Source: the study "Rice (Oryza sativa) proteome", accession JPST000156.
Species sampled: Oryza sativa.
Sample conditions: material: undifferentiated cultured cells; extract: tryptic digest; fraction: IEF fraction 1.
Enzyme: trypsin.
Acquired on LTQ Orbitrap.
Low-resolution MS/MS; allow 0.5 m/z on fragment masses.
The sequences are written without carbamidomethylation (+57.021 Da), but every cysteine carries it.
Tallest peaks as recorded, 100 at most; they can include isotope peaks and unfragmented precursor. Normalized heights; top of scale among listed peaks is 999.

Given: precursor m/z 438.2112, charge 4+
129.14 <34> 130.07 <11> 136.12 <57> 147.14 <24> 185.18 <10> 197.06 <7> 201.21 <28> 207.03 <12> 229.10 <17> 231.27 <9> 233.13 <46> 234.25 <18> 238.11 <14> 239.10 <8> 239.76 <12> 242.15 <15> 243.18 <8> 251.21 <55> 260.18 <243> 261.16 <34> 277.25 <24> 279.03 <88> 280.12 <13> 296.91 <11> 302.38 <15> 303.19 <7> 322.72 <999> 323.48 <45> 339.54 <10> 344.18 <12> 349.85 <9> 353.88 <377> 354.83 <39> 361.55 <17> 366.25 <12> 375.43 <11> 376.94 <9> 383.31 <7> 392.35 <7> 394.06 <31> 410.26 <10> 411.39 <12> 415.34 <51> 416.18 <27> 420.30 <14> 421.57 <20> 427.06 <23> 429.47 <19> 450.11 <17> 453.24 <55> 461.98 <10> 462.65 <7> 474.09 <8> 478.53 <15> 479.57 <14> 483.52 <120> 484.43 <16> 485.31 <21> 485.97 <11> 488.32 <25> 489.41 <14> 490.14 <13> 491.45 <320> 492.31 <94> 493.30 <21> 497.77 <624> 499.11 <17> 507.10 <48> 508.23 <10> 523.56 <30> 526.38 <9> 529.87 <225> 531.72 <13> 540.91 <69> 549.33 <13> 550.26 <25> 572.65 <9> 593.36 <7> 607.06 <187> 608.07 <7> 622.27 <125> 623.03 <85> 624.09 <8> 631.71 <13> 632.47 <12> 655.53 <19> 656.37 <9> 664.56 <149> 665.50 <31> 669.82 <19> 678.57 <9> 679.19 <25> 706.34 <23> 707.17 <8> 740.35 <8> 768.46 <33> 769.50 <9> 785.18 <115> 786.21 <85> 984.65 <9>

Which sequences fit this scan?
1. YDDLYDPKHDLDIK, probability 99%

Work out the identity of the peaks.
322.72 → y8^3
497.77 → b12^3
491.45 → y12^3
260.18 → y2
529.87 → y13^3
622.27 → y10^2
483.52 → y8^2
785.18 → b6
279.03 → b2
540.91 → y9^2
507.10 → b4
394.06 → b3
488.32 → y4
147.14 → y1
508.23 → b4+i

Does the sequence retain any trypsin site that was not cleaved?
Missed cleavage count: 1; located after K8.

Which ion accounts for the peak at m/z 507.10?
m/z 507.10: b4, the first 4 residues (YDDL), charge 1+.

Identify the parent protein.
Cytochrome b-c1 complex subunit 7 (LOC_Os03g59220, Q84M34), residues 39 to 52.